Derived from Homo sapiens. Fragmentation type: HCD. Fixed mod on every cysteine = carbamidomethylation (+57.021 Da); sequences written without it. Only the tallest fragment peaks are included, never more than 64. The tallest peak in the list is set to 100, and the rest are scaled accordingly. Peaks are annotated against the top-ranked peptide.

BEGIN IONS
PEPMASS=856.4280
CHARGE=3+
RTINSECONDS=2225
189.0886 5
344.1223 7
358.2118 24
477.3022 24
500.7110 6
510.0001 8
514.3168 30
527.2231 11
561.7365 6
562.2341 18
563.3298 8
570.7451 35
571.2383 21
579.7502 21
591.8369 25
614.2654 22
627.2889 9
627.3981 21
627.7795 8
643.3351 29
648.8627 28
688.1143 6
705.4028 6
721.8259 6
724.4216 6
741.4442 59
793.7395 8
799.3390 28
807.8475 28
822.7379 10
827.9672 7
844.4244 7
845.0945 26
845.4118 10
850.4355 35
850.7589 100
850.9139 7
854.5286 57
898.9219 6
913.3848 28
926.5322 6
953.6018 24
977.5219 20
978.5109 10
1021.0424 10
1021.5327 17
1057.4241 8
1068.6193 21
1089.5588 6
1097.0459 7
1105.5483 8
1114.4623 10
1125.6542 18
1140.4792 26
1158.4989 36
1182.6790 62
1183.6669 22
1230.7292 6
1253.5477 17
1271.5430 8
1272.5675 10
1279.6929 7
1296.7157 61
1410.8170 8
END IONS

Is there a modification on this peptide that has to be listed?
No, nothing to report.

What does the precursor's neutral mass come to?
2566.262 Da, which is the difference m/z − 1.00728 multiplied by 3.

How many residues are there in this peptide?
26 residues in total.

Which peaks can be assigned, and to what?
* 358.21 = y(3) +PNK
* 514.32 = y(4) +R
* 627.40 = y(5) +L
* 741.44 = y(6) +N
* 854.53 = y(7) +I
* 953.60 = y(8) +V
* 477.30 = y(8)++
* 1068.62 = y(9) +D
* 1125.65 = y(10) +G
* 563.33 = y(10)++
* 1182.68 = y(11) +G
* 591.84 = y(11)++
* 1296.72 = y(12) +N
* 648.86 = y(12)++
* 705.40 = y(13)++ +L
* 827.97 = y(16)++ +SGT
* 977.52 = y(19)++ +GQN
* 1021.04 = y(20)++ +S
* 1089.56 = y(21)++ +H
* 793.74 = y(24)+++ +GGS
* 189.09 = b(2) +TS
* 527.22 = b(6)
* 614.27 = b(7) +S
* 799.34 = b(9) +GQ
* 913.38 = b(10) +N
* 500.71 = b(11)++ +S
* 1057.42 = b(12) +G
* 1158.50 = b(13) +T
* 579.75 = b(13)++
* 721.83 = b(16)++ +LNG
* 807.85 = b(18)++ +GD
* 1105.55 = b(23)++
* 724.42 = y(6)-NH3
* 1279.69 = y(12)-NH3
* 1140.48 = b(13)-H2O
* 570.75 = b(13)-H2O++
* 571.24 = b(13)-NH3++
* 1253.55 = b(14)-H2O
* 627.29 = b(14)-H2O++
* 627.78 = b(14)-NH3++
* 1097.05 = b(23)-NH3++
* 850.44 = precursor-H2O+++
* 850.76 = precursor-NH3+++
* 344.12 = NGGD internal

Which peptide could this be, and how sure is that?
TSGGSHSGQNSGTLNGGDVINLRPNK 99%